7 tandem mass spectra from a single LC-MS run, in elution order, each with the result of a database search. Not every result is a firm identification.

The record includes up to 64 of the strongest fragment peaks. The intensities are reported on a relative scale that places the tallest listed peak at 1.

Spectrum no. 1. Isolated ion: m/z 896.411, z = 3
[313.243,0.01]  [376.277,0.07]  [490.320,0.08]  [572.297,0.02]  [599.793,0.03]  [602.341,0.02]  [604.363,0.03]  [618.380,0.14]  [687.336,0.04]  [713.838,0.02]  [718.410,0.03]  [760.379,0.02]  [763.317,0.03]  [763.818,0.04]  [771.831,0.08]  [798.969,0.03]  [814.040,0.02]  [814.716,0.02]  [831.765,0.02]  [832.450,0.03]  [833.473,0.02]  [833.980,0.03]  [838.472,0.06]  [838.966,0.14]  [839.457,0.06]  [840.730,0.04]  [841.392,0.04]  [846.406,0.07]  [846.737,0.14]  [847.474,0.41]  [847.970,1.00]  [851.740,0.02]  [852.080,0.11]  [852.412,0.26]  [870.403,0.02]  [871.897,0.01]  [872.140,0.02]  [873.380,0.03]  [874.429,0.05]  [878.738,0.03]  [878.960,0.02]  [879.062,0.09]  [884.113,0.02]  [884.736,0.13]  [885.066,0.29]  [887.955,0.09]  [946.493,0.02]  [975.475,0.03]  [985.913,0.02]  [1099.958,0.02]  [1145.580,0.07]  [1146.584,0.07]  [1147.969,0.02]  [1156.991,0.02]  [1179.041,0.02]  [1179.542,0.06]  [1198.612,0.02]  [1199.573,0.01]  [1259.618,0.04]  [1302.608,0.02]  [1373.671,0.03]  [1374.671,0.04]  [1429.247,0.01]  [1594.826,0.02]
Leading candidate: [TMT6plex]-NNNSTNTGINNSS[Phospho]NNNNNNK[TMT6plex]
Posterior probability: 0.50
Next best: [TMT6plex]-NNNSTNTGINNS[Phospho]SNNNNNNK[TMT6plex] 0.40
Annotation (best match):
490.32: y(2)
771.83: y(11)++
1146.58: b(9) isotope
376.28: y(1)
1145.58: b(9)
874.43: b(6)
1374.67: b(11) isotope
1259.62: b(10)
763.82: y(11)-NH3++ isotope
1373.67: b(11)
604.36: y(3)
718.41: y(4)
763.32: y(11)-NH3++
832.45: y(5)
975.48: b(7)
572.30: b(3)
760.38: b(5)
946.49: y(6)

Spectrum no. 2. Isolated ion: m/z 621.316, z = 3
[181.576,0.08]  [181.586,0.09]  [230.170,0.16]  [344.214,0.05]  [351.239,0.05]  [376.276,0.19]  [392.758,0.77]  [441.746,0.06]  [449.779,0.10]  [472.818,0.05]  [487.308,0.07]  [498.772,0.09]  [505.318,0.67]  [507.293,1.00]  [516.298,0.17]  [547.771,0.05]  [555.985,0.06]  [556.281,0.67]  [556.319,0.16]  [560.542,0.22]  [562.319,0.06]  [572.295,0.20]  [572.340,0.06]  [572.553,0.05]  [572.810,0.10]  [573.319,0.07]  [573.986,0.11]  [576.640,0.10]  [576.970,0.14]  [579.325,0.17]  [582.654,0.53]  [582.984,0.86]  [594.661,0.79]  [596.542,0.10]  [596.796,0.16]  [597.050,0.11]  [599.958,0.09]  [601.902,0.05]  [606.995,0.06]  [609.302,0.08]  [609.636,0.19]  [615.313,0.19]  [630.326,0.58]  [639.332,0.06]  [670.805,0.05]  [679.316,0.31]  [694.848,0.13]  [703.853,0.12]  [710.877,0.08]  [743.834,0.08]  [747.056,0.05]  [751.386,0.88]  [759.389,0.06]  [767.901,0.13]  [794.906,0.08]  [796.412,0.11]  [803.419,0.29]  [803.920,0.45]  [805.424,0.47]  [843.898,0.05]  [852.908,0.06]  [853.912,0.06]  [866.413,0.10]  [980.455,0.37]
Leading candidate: [TMT6plex]-NK[TMT6plex]T[Phospho]NDMDEK[TMT6plex]
Posterior probability: 0.99
Annotation:
507.29: b(5)-H3PO4++
751.39: y(4)
392.76: b(3)-H3PO4++
505.32: y(2)
556.28: b(5)++
630.33: b(7)-H3PO4++
980.46: y(6)
679.32: b(7)++
615.31: precursor-H2O+++
376.28: y(1)
230.17: tag ion
694.85: b(8)-H3PO4++
866.41: y(5)
449.78: b(4)-H3PO4++
572.81: b(6)-H3PO4++
498.77: b(4)++
710.88: y(8)-H3PO4++
743.83: b(8)++
487.31: y(2)-H2O
441.75: b(3)++
351.24: b(2)++
547.77: b(5)-NH3++
344.21: b(1)
670.81: b(7)-NH3++

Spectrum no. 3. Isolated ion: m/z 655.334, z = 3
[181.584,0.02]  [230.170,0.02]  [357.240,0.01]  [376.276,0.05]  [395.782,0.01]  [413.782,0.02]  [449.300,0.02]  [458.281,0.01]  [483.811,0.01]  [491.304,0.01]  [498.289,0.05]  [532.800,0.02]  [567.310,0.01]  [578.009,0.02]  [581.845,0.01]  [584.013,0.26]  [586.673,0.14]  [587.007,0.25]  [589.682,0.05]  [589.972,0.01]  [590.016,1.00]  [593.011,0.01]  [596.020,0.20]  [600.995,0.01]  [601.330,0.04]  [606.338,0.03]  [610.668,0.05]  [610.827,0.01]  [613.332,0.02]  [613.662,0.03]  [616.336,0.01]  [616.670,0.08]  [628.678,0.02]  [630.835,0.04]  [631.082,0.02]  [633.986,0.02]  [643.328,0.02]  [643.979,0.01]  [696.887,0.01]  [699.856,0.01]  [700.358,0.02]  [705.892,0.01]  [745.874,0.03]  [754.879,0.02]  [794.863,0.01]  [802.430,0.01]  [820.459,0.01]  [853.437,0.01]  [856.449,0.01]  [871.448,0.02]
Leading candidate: [TMT6plex]-K[TMT6plex]GS[Phospho]IAS[Phospho]SSHDK[TMT6plex]
Posterior probability: 0.85
Annotation:
498.29: b(5)++
376.28: y(1)
745.87: b(10)-H3PO4++
871.45: y(6)-H3PO4
532.80: b(6)-H3PO4++
413.78: b(4)-H3PO4++
230.17: tag ion
449.30: b(5)-H3PO4++
491.30: y(2)
357.24: b(3)-H3PO4++
802.43: y(5)
794.86: b(10)++

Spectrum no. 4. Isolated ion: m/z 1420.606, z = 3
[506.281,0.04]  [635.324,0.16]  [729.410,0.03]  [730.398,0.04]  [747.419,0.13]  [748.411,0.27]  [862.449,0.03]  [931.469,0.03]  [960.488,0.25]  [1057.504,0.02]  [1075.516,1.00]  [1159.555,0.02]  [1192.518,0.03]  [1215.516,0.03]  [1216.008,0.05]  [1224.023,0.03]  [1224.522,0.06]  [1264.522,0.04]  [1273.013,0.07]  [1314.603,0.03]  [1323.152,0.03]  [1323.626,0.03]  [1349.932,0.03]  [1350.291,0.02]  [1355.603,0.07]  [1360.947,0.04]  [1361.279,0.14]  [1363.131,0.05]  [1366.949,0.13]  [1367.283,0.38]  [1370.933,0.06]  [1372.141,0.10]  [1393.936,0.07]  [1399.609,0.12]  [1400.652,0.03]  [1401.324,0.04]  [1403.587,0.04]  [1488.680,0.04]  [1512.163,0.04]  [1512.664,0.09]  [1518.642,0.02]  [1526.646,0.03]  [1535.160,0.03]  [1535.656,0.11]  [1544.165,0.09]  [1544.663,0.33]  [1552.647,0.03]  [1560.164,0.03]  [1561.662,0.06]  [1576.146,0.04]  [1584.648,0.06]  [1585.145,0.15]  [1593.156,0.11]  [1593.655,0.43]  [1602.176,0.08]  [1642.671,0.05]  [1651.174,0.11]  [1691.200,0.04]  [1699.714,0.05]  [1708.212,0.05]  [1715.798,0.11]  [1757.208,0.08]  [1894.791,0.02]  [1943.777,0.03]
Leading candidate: [TMT6plex]-FEEIPDDPNNSLDNTENSEHM[Oxidation]NTNNNS[Phospho]DQNEK[TMT6plex]
Posterior probability: 0.75
Next best: [TMT6plex]-FEEIPDDPNNSLDNTENSEHM[Oxidation]NT[Phospho]NNNSDQNEK[TMT6plex] 0.05
Annotation (best match):
1075.52: b(7)
1544.66: y(25)-H3PO4++ isotope
748.41: b(4)
960.49: b(6)
635.32: b(3)
1585.15: y(25)-NH3++ isotope
747.42: y(4)
1715.80: b(13)
1593.16: y(25)++
1544.17: y(25)-H3PO4++
1757.21: b(28)++
1273.01: y(19)++
1224.52: y(19)-H3PO4++ isotope
1584.65: y(25)-NH3++
1708.21: b(28)-H3PO4++
506.28: b(2)
730.40: b(4)-H2O
1488.68: y(11)-H3PO4
862.45: y(5)
1224.02: y(19)-H3PO4++
729.41: y(4)-H2O
1400.65: b(10)
931.47: y(6)-H3PO4
1057.50: b(7)-H2O
1159.56: y(8)-H3PO4

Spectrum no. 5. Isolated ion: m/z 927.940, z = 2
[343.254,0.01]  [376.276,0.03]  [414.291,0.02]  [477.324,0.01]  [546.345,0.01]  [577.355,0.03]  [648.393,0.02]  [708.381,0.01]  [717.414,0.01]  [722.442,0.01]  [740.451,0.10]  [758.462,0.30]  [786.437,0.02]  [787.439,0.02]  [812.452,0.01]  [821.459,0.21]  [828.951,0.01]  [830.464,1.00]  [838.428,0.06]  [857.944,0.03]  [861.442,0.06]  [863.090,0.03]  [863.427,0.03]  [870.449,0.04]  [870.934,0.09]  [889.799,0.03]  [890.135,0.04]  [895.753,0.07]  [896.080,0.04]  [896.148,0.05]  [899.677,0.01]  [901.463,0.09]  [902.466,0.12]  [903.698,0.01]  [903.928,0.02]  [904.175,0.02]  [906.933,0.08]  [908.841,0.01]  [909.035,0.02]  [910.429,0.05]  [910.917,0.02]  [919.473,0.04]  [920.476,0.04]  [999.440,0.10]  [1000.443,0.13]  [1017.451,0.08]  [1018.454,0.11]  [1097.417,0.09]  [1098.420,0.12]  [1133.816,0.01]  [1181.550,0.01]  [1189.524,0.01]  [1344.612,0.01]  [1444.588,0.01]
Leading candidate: [TMT6plex]-LAYAS[Phospho]SDPPS[Phospho]TK[TMT6plex]
Posterior probability: 0.60
Next best: [TMT6plex]-LAYASS[Phospho]DPPS[Phospho]TK[TMT6plex] 0.15; [TMT6plex]-LAYAS[Phospho]S[Phospho]DPPSTK[TMT6plex] 0.10
Annotation (best match):
740.45: y(5)-H3PO4
999.44: b(7)-H2O
1017.45: b(7)
838.43: y(5)
920.48: b(7)-H3PO4 isotope
919.47: b(7)-H3PO4
376.28: y(1)
577.36: b(3)
414.29: b(2)
648.39: b(4)
477.32: y(2)
546.35: y(3)-H3PO4
717.41: b(5)-H3PO4
343.25: b(1)

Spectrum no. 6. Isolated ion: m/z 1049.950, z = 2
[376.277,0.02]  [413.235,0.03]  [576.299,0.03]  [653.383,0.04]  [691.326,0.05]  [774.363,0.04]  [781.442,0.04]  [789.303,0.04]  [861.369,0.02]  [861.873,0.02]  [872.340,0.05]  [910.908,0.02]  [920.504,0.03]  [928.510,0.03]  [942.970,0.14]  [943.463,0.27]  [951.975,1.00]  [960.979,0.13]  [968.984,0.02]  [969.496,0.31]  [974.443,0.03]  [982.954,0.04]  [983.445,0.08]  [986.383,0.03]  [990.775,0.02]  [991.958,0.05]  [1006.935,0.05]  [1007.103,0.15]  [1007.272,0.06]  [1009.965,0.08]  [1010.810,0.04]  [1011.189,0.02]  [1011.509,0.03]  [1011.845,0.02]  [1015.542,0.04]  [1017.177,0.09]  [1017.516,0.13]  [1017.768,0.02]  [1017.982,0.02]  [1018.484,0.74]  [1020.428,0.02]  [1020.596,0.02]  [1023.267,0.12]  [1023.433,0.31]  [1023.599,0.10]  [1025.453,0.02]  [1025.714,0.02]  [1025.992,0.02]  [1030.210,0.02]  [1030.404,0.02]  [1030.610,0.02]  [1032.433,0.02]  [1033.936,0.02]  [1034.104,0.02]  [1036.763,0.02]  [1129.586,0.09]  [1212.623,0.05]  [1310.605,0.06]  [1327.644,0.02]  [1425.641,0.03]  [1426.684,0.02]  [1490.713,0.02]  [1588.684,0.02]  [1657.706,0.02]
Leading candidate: [TMT6plex]-NS[Phospho]YDT[Phospho]NSFQYNK[TMT6plex]
Posterior probability: 0.90
Annotation:
1129.59: y(7)
1310.61: y(8)
691.33: b(4)-H3PO4
1212.62: y(8)-H3PO4
872.34: b(5)-H3PO4
1015.54: y(6)
789.30: b(4)
781.44: y(4)
653.38: y(3)
986.38: b(6)-H3PO4
413.24: b(2)-H3PO4
576.30: b(3)-H3PO4
928.51: y(5)
1490.71: y(10)-H3PO4
376.28: y(1)
1327.64: y(9)-H3PO4
1588.68: y(10)
1657.71: y(11)-H3PO4

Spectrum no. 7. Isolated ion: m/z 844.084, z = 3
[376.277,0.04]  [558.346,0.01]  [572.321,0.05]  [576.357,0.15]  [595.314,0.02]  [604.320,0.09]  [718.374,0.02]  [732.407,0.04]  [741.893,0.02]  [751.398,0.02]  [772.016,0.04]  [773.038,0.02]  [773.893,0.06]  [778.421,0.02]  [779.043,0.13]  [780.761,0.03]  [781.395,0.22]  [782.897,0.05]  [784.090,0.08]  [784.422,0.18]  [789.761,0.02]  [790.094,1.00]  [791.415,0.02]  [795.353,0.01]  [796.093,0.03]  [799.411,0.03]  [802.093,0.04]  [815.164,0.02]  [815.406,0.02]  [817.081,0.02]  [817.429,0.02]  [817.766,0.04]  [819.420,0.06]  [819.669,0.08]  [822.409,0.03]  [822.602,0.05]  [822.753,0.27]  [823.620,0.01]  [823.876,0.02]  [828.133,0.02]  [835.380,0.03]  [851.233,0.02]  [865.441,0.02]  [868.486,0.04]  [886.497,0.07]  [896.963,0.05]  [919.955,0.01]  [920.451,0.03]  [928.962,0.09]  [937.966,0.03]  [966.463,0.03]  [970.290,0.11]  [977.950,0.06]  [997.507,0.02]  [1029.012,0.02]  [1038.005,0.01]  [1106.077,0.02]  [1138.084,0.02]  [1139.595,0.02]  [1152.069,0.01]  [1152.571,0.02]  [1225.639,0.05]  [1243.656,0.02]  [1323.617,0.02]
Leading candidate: [TMT6plex]-GRLS[Phospho]QDEIDRM[Oxidation]VNDAEK[TMT6plex]
Posterior probability: 0.90
Annotation:
822.75: precursor-CH4SO+++
576.36: y(3)
604.32: y(8)++
928.96: b(14)-H3PO4++
773.89: y(11)-H2O++
977.95: b(14)++
1225.64: b(9)-H3PO4
782.90: y(11)++
572.32: y(8)-CH4SO++
868.49: b(6)-H3PO4
376.28: y(1)
966.46: b(6)
1323.62: b(9)
595.31: y(8)-H2O++
718.37: y(10)++
558.35: y(3)-H2O

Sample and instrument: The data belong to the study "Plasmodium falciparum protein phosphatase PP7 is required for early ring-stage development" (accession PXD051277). Material from Plasmodium falciparum 3D7 was analysed. Conditions of this sample: strain: 3D7 DiCre PP7-HA:loxP; material: schizonts (saponin-lysed parasite pellet); medium: RPMI 1640 with Albumax II in human erythrocytes; extract: SMOAC phosphopeptide enrichment, basic reversed-phase fractionation; tmt channels: vehicle (DMSO) vs rapamycin-induced PP7 disruption, 5 each; fraction: fraction 4. Cleavage enzyme: trypsin. Spectra from Orbitrap Eclipse, fragmentation method CID.